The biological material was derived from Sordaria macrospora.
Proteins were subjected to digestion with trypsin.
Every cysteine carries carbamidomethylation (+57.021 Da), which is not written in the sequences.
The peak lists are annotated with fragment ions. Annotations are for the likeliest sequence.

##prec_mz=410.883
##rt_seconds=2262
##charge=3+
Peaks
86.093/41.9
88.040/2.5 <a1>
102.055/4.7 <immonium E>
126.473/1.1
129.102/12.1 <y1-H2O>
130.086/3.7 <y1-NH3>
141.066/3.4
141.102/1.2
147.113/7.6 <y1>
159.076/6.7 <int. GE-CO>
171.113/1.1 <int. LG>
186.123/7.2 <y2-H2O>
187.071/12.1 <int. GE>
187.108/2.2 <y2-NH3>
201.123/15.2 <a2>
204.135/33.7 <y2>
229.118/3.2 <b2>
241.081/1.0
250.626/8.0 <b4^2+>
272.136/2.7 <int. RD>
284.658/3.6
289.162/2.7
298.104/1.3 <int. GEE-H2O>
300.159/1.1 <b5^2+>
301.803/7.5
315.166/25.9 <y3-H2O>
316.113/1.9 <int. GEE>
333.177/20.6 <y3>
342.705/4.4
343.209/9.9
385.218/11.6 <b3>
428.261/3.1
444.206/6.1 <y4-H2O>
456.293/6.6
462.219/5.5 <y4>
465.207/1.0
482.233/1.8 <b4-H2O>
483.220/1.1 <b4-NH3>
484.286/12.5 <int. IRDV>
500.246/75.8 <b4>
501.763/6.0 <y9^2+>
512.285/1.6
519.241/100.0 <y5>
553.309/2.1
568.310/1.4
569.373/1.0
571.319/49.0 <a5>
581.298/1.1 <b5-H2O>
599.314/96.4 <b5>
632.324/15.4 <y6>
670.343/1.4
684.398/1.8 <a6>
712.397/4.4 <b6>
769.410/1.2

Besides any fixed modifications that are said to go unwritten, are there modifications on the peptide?
No, there is none to report.

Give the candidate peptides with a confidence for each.
DIRDVLGEEGK
Confidence: 99%
Alternative assignments: none

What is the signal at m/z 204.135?
That's y2 at m/z 204.135, in other words the last 2 residues (GK), charge 1+.

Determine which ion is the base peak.
The peak at m/z 519.241 comes from y5, that is, the last 5 residues (GEEGK), charge 1+.

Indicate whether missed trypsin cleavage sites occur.
1 (after R3).

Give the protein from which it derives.
Pyruvate kinase (SMACR_04927, A0A8S8ZME6), residues 236 to 246.